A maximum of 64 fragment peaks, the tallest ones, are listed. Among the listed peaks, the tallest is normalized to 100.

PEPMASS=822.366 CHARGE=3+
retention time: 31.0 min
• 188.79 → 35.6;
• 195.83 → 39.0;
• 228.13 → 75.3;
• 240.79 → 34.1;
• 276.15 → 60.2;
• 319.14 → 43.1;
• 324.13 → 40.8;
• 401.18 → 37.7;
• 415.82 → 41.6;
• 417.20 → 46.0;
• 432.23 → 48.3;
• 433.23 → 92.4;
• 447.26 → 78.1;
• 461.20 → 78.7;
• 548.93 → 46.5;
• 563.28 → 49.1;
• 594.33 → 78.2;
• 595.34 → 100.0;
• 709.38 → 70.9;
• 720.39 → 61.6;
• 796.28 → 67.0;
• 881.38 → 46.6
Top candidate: ADHQDDGGIKDYGDGSNPTFDIK
Conf.: 0.60
Precursor neutral mass: 2464.076 Da
Peak identities:
| m/z | ion |
|---|---|
| 796.28 | b8 |
| 720.39 | y6 |
| 324.13 | b3 |

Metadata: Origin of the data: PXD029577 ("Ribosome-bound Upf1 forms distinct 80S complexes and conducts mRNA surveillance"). Origin (species): Saccharomyces cerevisiae. Recorded for this sample: method: Orbitrap Fusion Lumos, C-terminal FLAG tag dataset. Protease used: trypsin.